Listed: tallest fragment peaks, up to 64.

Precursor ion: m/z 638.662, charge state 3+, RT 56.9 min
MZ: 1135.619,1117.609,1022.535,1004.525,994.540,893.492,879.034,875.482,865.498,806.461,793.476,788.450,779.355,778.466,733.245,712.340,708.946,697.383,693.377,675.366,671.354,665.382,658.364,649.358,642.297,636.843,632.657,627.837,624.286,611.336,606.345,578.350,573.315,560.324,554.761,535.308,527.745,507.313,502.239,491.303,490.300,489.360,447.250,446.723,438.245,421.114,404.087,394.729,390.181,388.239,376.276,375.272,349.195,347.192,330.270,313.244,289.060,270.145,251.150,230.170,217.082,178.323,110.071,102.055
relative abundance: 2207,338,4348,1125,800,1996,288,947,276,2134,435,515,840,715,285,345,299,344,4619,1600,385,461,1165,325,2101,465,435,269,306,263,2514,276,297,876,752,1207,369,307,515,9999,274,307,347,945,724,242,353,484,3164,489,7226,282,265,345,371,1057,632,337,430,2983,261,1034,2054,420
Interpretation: [TMT6plex]-GTFASLSELHC[Trioxidation]DK[TMT6plex]
Certainty: high
Other candidates: -
Modifications: a TMT 6/10/11-plex tag on the N-terminus, trioxidation on C11 and a TMT 6/10/11-plex tag on K13
Calculated monoisotopic mass: 1912.9606 Da
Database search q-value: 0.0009
Observed mass: 1912.964 Da
Order not shown by the fragments: G1-T2
Labelled peaks: [(102.055, "imm E"), (110.071, "imm H"), (217.082, "internal SE"), (230.170, "whole tag"), (251.150, "internal LH"), (289.060, "internal HC[Trioxidation]"), (376.276, "y1"), (388.239, "b2"), (390.181, "y4^2"), (404.087, "internal HC[Trioxidation]D"), (446.723, "y5^2"), (491.303, "y2"), (502.239, "y6-18^2"), (507.313, "a3"), (535.308, "b3"), (554.761, "y7^2"), (578.350, "a4"), (606.345, "b4"), (624.286, "y3-18"), (627.837, "b10-18^2"), (632.657, "parent-18^3"), (636.843, "b10^2"), (642.297, "y3"), (665.382, "a5"), (675.366, "b5-18"), (693.377, "b5"), (712.340, "b11^2"), (778.466, "a6"), (779.355, "y4"), (788.450, "b6-18"), (806.461, "b6"), (865.498, "a7"), (875.482, "b7-18"), (893.492, "b7"), (994.540, "a8"), (1004.525, "b8-18"), (1022.535, "b8"), (1117.609, "b9-18"), (1135.619, "b9")]

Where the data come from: The specimen is from Mus musculus. Recorded for this sample: strain: C57BL/6J; material: quadriceps muscle; extract: TiO2 phosphopeptide enrichment (acetyl-lysine flow-through); sex: male; mixed groups: young, aged, aged + Corylin, pooled reference. Cleavage enzyme: trypsin. The measurements were made on Orbitrap Fusion Lumos.